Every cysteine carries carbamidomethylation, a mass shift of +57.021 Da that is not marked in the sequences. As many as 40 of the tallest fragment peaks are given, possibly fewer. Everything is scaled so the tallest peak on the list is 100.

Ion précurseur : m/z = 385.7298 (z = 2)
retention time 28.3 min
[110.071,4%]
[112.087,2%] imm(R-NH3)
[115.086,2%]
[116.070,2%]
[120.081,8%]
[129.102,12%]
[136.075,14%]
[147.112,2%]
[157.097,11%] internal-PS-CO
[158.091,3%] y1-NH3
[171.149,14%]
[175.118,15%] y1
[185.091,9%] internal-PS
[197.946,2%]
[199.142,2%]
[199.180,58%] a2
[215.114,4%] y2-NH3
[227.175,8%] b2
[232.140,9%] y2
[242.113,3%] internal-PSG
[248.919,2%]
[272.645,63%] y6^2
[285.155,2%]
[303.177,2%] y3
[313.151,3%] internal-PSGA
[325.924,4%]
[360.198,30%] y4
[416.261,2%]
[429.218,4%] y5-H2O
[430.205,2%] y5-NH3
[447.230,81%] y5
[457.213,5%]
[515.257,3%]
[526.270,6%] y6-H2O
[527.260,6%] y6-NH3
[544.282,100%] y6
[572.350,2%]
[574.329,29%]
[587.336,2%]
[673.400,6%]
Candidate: LIPSGAGR
How sure: fairly high
Alternatives: LLPSGQR - very low
Mods: none; Elemental formula: C33H59N11O10; Theoretical neutral mass: 769.4446 Da; Explained intensity: 78%; Source protein: Prenylated Rab acceptor protein 1 (RABAC1, Q9UI14); Protein's organism: Homo sapiens

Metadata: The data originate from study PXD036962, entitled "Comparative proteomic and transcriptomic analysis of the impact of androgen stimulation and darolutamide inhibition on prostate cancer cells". The analysed material came from Homo sapiens. Experimental condition: strain: VCaP; material: prostate cancer cell line. Protein digestion was performed with trypsin. MS2 spectra: HCD, acquired on Q Exactive Plus.